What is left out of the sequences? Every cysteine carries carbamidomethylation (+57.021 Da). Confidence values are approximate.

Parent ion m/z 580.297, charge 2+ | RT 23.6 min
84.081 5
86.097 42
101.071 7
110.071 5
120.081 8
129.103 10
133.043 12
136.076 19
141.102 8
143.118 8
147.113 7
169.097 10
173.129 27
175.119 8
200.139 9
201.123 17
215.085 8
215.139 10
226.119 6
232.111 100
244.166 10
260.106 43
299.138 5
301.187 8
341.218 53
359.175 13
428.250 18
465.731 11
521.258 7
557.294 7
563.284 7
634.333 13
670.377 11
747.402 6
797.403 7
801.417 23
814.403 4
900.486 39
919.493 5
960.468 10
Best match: CVVMLESPPK
Probability: 99%
Modifications: only the fixed ones | Theoretical neutral mass: 1158.5777 Da | Cleavages seen: 8 of 9 | Protein match: Poly(rC)-binding protein 3 (PCBP3, P57721) | Position in protein: 195-204 | Observed mass: 1158.579 Da | Order taken from the database: C1-V2
Fragment assignments: 147.113 y1+, 244.166 y2+, 341.218 y3+, 428.250 y4+, 557.294 y5+, 670.377 y6+, 801.417 y7+, 900.486 y8+, 260.106 b2+, 359.175 b3+, 129.103 y1-H2O+, 133.043 a1+, 232.111 a2+, 84.081 Imm-K-NH3, 86.097 Imm-L/I

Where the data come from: The specimen is from Homo sapiens. Conditions of this sample: run type: fraction series; strain: Hep3B; material: cells; health: hepatocellular carcinoma; method: Q Exactive, data-dependent LC-MS/MS; fraction: fraction 3. Fragmentation | HCD.